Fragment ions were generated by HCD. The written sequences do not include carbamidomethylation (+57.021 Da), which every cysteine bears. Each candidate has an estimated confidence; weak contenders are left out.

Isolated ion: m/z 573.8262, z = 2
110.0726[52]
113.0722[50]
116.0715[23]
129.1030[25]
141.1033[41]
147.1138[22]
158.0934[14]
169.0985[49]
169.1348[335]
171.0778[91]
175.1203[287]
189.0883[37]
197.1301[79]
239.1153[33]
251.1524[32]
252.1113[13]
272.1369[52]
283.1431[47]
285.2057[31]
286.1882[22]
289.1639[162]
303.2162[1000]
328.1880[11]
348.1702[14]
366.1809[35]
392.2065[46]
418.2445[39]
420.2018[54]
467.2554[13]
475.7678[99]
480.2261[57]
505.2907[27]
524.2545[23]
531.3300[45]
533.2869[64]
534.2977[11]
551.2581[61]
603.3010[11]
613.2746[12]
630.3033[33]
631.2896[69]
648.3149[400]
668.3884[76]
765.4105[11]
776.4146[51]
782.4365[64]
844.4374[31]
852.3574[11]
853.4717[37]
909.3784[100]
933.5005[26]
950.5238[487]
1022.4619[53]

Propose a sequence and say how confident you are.
PVPANHLDKR 99%

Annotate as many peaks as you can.
- Imm-H, 110.0726
- PA-CO internal, 141.1033
- y1-NH3, 158.0934
- PA internal, 169.0985
- a2, 169.1348
- y1, 175.1203
- b2, 197.1301
- HL internal, 251.1524
- NH internal, 252.1113
- PAN internal, 283.1431
- y2-H2O, 285.2057
- y2-NH3, 286.1882
- y2, 303.2162
- HLD internal, 366.1809
- y3, 418.2445
- PANH internal, 420.2018
- y8-NH3²⁺, 467.2554
- y8²⁺, 475.7678
- NHLD internal, 480.2261
- y4, 531.3300
- PANHL internal, 533.2869
- PANHLD internal, 648.3149
- y5, 668.3884
- y6-NH3, 765.4105
- y6, 782.4365
- b8, 844.4374
- y7, 853.4717
- y8-NH3, 933.5005
- y8, 950.5238